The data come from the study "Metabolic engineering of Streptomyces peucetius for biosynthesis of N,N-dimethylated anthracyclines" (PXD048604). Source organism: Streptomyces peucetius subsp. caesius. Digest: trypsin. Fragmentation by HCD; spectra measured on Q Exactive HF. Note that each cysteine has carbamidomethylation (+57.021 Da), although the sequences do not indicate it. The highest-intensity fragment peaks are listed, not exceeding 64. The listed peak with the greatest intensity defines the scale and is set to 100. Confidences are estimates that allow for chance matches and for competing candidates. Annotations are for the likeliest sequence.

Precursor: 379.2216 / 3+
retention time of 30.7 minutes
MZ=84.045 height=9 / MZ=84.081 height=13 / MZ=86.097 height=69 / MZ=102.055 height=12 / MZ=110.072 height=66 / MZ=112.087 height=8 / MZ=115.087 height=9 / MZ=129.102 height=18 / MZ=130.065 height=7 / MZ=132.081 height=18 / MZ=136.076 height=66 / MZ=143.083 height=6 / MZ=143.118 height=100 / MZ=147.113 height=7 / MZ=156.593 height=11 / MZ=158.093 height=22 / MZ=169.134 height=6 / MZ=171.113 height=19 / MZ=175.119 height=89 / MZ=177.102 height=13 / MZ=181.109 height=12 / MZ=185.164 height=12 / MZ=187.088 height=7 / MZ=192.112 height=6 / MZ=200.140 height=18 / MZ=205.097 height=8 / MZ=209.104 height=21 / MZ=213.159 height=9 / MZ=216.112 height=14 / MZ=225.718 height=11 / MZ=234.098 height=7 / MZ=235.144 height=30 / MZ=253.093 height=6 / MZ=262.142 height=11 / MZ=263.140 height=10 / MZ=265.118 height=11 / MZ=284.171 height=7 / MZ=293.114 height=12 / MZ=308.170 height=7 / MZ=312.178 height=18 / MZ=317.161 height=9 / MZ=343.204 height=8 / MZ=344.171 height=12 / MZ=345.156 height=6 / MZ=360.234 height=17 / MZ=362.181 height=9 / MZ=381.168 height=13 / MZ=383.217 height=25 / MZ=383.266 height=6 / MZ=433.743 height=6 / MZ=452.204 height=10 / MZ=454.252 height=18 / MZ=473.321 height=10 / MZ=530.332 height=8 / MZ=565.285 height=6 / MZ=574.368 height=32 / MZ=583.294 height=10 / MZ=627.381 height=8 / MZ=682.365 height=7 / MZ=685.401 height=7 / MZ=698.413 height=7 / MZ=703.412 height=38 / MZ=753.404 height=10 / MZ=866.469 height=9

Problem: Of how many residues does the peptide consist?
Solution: 10 residues.

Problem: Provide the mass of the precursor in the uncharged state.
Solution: Neutral mass = 3 × (m/z − 1.00728) = 1134.643 Da.

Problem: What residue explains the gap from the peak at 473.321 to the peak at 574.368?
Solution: Between the peaks lies a gap of 101.047, matching threonine (T), for which the residue mass is 101.048.

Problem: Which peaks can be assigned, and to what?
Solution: 175.119 y1 +R, 360.234 y3 +GK, 473.321 y4 +I, 574.368 y5 +T, 703.412 y6 +E, 866.469 y7 +Y, 433.743 y7++, 171.113 b2 +GI, 158.093 y1-NH3, 685.401 y6-H2O, 143.118 a2, 185.164 internal IV-CO, 213.159 internal IV, 235.144 internal VY-CO, 263.140 internal VY, 265.118 internal YE-CO, 293.114 internal YE, 84.045 imm E-H2O, 84.081 imm K-NH3, 86.097 imm L/I, 102.055 imm E, 112.087 imm R-NH3, 136.076 imm Y

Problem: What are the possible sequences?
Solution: GIVYETIGKR
ID confidence: 99%

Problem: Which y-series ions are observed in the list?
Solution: y1, y3, y4, y5, y6 and y7.

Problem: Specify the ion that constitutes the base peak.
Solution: m/z 143.118 represents a2, namely the first 2 residues (GI), charge 1+, minus CO.

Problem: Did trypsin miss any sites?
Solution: 1: after K9.